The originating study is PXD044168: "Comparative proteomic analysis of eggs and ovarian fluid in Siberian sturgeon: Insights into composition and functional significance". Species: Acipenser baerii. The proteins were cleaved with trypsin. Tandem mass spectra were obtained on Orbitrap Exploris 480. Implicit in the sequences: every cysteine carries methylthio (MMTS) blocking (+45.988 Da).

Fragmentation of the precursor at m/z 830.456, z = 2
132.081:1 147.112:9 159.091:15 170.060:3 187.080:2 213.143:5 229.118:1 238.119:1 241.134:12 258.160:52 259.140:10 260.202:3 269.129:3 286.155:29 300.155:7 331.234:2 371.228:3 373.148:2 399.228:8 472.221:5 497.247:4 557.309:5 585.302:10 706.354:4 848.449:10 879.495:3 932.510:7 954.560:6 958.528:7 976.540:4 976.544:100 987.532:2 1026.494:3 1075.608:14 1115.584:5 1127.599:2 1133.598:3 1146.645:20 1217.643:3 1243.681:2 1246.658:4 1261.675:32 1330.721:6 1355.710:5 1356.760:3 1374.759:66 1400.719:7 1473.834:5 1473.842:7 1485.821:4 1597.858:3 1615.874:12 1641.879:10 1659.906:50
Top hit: no reliable match
Measured neutral mass: 1658.897 Da